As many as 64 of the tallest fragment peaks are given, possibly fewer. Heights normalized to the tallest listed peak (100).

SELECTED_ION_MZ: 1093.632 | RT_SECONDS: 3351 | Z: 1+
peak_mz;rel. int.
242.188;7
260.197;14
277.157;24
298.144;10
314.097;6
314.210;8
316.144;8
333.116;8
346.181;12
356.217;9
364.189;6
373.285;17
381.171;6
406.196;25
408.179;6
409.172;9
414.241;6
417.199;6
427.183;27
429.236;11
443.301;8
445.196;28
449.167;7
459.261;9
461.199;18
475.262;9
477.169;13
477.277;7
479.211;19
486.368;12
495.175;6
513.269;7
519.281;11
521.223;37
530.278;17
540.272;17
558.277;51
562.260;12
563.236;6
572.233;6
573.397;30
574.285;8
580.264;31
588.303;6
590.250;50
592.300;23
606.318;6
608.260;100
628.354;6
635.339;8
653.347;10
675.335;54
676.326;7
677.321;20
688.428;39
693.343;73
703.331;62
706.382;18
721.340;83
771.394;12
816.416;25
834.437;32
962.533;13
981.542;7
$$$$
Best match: YLEDSLLKI
How sure: 99%
Calculated monoisotopic mass: 1092.6067 Da
Cleavages seen: 7 of 8
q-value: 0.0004
Organism: Homo sapiens
Neutral mass: 1092.625 Da
Order not shown by the fragments: Y1-L2
Identified fragments:
ion	m/z
y2-H2O	242.188
y2	260.197
b2	277.157
internal-SLL	314.210
y3	373.285
b3	406.196
internal-DSLL	429.236
internal-LEDS	445.196
y4	486.368
b4	521.223
y5	573.397
a5	580.264
b5-H2O	590.250
b5	608.260
y6	688.428
a6	693.343
b6-H2O	703.331
b6	721.340
b7-H2O	816.416
b7	834.437
b8	962.533

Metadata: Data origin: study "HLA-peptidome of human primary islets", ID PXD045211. Organism(s): Homo sapiens. The study asks how interferon-alpha changes the HLA class I peptide repertoire presented by pancreatic beta cells, relevant to type 1 diabetes. This dataset holds the validation arm: HLA-I-bound peptides eluted from untreated primary human islet preparations from two non-diabetic donors, each injected twice. Experimental condition: material: pancreatic islets; clinical group: non-diabetic donor; treatment: none (untreated); extract: HLA class I-bound peptides (W6/32 immunoprecipitation). No protease was used to prepare these peptides. MS instrument: timsTOF SCP.